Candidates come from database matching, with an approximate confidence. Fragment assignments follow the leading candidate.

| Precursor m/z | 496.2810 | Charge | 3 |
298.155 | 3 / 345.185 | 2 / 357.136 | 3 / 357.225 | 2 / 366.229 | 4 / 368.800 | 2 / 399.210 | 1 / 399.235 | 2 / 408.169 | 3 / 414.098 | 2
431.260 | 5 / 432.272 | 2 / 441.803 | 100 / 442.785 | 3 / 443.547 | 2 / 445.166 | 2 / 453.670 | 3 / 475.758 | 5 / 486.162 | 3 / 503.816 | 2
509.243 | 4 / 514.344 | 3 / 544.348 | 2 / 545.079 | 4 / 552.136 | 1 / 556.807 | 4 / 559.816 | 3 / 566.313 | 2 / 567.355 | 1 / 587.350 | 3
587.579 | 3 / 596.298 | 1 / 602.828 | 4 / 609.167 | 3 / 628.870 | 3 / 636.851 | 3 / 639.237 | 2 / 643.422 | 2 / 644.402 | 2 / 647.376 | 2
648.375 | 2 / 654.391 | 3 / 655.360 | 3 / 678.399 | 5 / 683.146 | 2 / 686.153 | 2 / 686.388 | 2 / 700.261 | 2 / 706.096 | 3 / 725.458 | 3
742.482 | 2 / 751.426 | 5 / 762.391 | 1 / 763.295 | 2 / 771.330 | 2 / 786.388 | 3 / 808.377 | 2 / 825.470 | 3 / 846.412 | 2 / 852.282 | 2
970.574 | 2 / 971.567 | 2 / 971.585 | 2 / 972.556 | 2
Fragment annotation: 431.260 y4; 544.348 y5; 643.422 y6; 742.482 y7; 970.574 y9; 678.399 y12 2+; 725.458 y7-NH3; 596.298 b5-H2O; 971.585 y9 iso1
First choice: MAWKPMVVINGLK, strong, 90%
Modified residues: none
Molecular formula: C69H115N17O15S2
Precursor mass error: +0.8 ppm
Share of listed intensity explained: 9%
Backbone bonds with an ion: 6 of 12
Protein's organism: Mus musculus
Measured neutral mass: 1485.821 Da

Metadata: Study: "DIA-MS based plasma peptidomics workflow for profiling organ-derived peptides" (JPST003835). Taxon: Mus musculus. Experimental condition: material: liver; extract: endogenous peptide extract. No digest: the peptides were measured without adding a protease. The instrument used was timsTOF HT.